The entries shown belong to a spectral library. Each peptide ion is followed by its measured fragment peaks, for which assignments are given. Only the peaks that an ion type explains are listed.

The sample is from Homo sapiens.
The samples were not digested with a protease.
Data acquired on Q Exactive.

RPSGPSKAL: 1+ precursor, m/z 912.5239
254.161 8 b2
341.195 1 b3
398.212 2 b4
582.300 3 b6
659.370 4 y7
710.397 2 b7
756.423 11 y8
781.426 8 b8
894.517 76 precursor-18
895.502 100 precursor-17
P(correct): 99%

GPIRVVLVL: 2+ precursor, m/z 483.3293
132.102 14 y1
213.160 4 y2-18
231.170 8 y2
268.166 2 b3
311.706 3 b6(2+)
368.246 3 b7(2+)
424.266 3 b4
523.336 5 b5
594.408 10 a6
622.405 23 b6
678.468 2 int(PIRVVL)
707.491 31 a7
718.459 2 b7-17
735.487 100 b7
806.557 17 a8
834.555 39 b8
P(correct): 99%

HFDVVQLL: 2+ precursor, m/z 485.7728
120.081 9 Imm-F
132.102 33 y1
242.150 5 int(QL)
245.185 22 y2
285.136 10 b2
355.235 4 y3-18
382.151 9 b3-18
400.161 10 b3
471.235 7 a4
499.230 73 b4
570.300 11 a5
598.299 100 b5
708.350 5 b6-18
726.354 85 b6
839.452 8 b7
P(correct): 99%

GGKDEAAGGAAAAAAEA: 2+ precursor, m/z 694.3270
143.081 7 int(AA)
201.087 63 y2-18
214.119 7 int(AAA)
219.098 15 y2
257.124 5 int(AAGG)
272.123 12 y3-18
285.156 6 int(AAAA)
290.134 6 y3
343.161 7 y4-18
407.691 4 b10(2+)
485.231 5 y6-18
487.214 6 b5
505.240 6 b13-18(2+)
540.762 4 b14-18(2+)
558.247 22 b6
629.286 21 b7
686.317 8 b8
743.335 5 b9
796.354 4 b10-18
814.372 19 b10
885.408 54 b11
956.445 100 b12
1009.460 5 b13-18
1027.477 100 b13
1098.518 60 b14
1169.553 28 b15
P(correct): 99%